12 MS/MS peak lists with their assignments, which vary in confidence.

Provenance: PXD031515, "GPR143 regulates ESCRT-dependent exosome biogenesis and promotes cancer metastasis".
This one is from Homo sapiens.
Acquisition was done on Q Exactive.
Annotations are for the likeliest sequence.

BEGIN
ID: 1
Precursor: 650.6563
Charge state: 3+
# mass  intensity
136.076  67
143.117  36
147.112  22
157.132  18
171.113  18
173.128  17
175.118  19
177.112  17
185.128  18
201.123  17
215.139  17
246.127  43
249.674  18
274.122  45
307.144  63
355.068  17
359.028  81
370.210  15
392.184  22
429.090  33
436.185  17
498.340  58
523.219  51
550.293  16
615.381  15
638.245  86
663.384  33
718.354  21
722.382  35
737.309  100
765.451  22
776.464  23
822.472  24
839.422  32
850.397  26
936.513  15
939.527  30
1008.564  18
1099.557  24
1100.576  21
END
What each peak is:
ion	m/z
y1 +K	147.112
y2 +C(+57.02)	307.144
y3 +E	436.185
y4 +S	523.219
y5 +D	638.245
y6 +V	737.309
y7 +I	850.397
b2 +GL	171.113
b5 +LEH	550.293
b6 +I	663.384
b7 +L	776.464
b8 +Y	939.527
b9 +C(+57.02)	1099.557
a2	143.117
int C(+57.02)I-CO	246.127
int C(+57.02)I	274.122
immonium Y	136.076
b9 iso1	1100.576
Peptide candidates:
* GLLEHILYC(+57.02)IVDSEC(+57.02)K selected as M+1	99%
Elemental formula: C85H137N21O27S2
Species: Homo sapiens

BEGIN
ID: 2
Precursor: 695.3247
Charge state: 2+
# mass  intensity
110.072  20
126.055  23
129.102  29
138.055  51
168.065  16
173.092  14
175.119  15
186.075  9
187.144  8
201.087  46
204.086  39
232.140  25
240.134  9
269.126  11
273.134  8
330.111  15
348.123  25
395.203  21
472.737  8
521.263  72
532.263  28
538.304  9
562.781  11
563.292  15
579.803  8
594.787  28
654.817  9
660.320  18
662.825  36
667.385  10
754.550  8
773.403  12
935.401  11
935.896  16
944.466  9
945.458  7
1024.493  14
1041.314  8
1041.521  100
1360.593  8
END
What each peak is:
ion	m/z
y1 +R	175.119
y2 +G	232.140
y3 +Y	395.203
y4 +H	532.263
y5 +Q	660.320
y6 +L	773.403
y8 +GN	944.466
y8^2	472.737
y9 +P	1041.521
y9^2	521.263
y10^2 +M(+15.99)	594.787
b2 +AE	201.087
b3 +M(+15.99)	348.123
y9-NH3	1024.493
y10-CH4SO^2	562.781
b3-H2O	330.111
a2	173.092
precursor-CH4SO^2	662.825
int PGN	269.126
immonium H	110.072
y10-CH4SO^2 iso1	563.292
y8 iso1	945.458
Peptide candidates:
* AEM(+15.99)PGNLQHYGR selected as M+1	99%
Elemental formula: C58H89N19O19S

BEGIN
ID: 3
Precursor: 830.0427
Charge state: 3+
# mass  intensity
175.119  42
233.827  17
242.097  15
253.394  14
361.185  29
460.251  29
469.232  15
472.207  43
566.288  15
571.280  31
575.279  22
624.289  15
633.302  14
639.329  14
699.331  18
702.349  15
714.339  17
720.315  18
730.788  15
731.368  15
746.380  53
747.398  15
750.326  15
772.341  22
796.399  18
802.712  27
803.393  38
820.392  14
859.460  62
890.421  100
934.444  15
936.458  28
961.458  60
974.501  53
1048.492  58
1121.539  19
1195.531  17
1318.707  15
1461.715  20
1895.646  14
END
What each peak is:
ion	m/z
y1 +R	175.119
y3 +AD	361.185
y4 +V	460.251
y5 +D	575.279
y7 +DL	803.393
y8 +S	890.421
y9 +A	961.458
y10 +S	1048.492
y11 +M(+15.99)	1195.531
b6	633.302
b7 +L	746.380
b8 +L	859.460
b9 +D	974.501
b10 +M(+15.99)	1121.539
b13^2 +GNM(+15.99)	720.315
Peptide candidates:
* RSQSSSLLDM(+15.99)GNM(+15.99)SASDLDVADR selected as M+1	99%
Elemental formula: C96H163N31O42S2
Species: Homo sapiens

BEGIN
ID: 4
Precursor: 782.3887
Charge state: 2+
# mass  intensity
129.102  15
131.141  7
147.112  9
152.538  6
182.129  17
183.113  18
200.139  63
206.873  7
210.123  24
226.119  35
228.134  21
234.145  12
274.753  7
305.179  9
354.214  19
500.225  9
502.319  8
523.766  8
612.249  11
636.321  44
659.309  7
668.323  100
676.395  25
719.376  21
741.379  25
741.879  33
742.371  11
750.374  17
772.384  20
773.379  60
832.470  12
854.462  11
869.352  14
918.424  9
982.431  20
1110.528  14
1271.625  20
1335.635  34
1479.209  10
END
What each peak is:
ion	m/z
y1 +K	147.112
y2 +S	234.145
y3 +A	305.179
y5 +C(+57.02)M(+15.99)	612.249
y7 +EQ	869.352
y8 +L	982.431
y9 +K	1110.528
y11 +PQ	1335.635
y11^2	668.323
b2 +QV	228.134
y1-H2O	129.102
y8-CH4SO	918.424
y11-CH4SO	1271.625
y11-CH4SO^2	636.321
b2-H2O	210.123
a2	200.139
precursor-NH3^2	773.379
int PQ	226.119
int PQK	354.214
Peptide candidates:
* QVPQKLEQC(+57.02)M(+15.99)ASK selected as M+1	99%
Elemental formula: C64H111N19O22S2
Species: Homo sapiens

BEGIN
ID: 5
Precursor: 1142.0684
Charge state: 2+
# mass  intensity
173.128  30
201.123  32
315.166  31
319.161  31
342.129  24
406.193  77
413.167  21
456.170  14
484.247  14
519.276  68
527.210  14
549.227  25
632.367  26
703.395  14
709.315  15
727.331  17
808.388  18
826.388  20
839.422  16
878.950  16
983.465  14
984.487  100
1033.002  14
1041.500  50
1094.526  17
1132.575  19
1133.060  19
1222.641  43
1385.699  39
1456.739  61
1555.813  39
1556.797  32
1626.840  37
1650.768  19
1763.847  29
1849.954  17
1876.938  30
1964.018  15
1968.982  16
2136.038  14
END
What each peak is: -
Peptide candidates: none found

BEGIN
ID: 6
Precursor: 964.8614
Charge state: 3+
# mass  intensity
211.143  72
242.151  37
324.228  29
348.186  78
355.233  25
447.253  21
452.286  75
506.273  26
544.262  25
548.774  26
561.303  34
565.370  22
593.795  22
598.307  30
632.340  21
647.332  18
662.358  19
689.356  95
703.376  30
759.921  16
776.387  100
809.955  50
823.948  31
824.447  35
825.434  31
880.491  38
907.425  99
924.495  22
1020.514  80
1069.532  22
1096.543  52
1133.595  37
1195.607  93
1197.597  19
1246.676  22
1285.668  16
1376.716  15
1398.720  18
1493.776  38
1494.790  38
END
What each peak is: -
Peptide candidates: not identified

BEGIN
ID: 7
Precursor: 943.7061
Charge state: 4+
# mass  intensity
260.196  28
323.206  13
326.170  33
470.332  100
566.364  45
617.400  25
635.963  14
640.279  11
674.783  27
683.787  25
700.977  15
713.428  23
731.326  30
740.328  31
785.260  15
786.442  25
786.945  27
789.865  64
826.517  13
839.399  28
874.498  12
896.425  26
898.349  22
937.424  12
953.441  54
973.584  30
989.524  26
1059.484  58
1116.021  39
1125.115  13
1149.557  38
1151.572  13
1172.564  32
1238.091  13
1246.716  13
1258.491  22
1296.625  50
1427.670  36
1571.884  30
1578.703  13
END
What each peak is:
ion	m/z
y2 +LK	260.196
y4 +PI	470.332
y5 +F	617.400
y7 +QE	874.498
y8 +D	989.524
y9 +C(+57.02)	1149.557
y10 +F	1296.625
y11 +M	1427.670
b11^2	640.279
b12^2 +S	683.787
b13^2 +I	740.328
b14^2 +V	789.865
b15^2 +V	839.399
b16^2 +N	896.425
b17^2 +N	953.441
b17^3	635.963
b19^2 +PD	1059.484
b20^2 +L	1116.021
b21^2 +L	1172.564
b22^2 +M	1238.091
b12-H2O^2	674.783
b13-H2O^2	731.326
int PDL	326.170
Peptide candidates:
* YHRPHSEDGEASIVVNNPDLLMFC(+57.02)DQEFPILK selected as M+1	99%
Elemental formula: C167H252N44O52S2
Species: Homo sapiens

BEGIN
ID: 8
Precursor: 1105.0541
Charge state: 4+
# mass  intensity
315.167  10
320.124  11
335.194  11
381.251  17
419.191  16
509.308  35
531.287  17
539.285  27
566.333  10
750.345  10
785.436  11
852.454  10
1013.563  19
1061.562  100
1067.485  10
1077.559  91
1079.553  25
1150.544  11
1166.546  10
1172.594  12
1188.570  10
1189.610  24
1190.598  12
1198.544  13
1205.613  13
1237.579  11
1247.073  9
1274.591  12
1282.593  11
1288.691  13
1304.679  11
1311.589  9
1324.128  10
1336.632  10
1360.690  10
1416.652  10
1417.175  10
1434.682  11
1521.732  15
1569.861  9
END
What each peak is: -
Peptide candidates: not identified

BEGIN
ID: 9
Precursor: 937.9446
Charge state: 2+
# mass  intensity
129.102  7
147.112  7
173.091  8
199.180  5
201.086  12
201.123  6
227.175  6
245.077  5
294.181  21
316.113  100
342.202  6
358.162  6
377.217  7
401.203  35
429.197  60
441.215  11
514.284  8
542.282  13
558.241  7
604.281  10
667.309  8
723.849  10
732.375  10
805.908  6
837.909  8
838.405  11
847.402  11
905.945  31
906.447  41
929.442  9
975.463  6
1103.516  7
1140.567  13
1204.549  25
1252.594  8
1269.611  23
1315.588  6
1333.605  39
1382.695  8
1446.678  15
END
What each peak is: -
Peptide candidates: none found

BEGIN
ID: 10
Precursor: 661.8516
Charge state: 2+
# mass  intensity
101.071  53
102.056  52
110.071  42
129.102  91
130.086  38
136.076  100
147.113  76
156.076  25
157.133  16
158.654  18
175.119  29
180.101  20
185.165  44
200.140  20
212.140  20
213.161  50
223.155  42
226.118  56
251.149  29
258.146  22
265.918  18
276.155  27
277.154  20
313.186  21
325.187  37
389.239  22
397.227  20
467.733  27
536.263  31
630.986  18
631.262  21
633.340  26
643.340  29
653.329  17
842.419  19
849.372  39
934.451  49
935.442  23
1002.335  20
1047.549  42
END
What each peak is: -
Peptide candidates: unidentified

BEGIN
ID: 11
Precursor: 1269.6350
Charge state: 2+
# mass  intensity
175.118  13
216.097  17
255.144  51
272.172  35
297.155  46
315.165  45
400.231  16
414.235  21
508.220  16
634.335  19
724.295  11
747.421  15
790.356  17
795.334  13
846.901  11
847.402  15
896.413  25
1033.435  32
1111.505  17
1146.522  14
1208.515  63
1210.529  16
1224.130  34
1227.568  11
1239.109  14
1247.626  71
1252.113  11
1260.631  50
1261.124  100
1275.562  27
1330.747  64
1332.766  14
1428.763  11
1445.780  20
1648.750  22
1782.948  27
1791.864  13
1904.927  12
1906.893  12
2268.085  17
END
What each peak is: -
Peptide candidates: no peptide assigned

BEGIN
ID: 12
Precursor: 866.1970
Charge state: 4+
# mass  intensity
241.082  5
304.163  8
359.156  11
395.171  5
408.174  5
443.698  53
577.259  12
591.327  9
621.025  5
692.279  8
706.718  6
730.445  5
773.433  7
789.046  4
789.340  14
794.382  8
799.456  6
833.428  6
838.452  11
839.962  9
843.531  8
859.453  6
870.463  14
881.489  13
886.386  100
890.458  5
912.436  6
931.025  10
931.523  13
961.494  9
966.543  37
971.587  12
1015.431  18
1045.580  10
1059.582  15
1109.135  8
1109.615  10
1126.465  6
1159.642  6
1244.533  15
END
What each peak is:
ion	m/z
y2 +ER	304.163
y5 +SGE	577.259
y6 +D	692.279
y7 +P	789.340
y7^2	395.171
y8 +P	886.386
y8^2	443.698
y9 +E	1015.431
y11 +TQ	1244.533
b6	730.445
b7 +L	843.531
b8 +Q	971.587
b15^2	881.489
b16^2 +V	931.025
b16^3	621.025
b17^2 +A	966.543
b18^2 +W	1059.582
b18^3	706.718
b19^2 +V	1109.135
b20^2 +T	1159.642
b20^3	773.433
y10-NH3	1126.465
b14-NH3^2	799.456
int TQE	359.156
b16^2 iso1	931.523
Peptide candidates:
* KLLDFLLQPPHLQAM(+15.99)VAWVTQEPPDSGEER selected as M+1	99%
Elemental formula: C156H242N40O47S
Species: Homo sapiens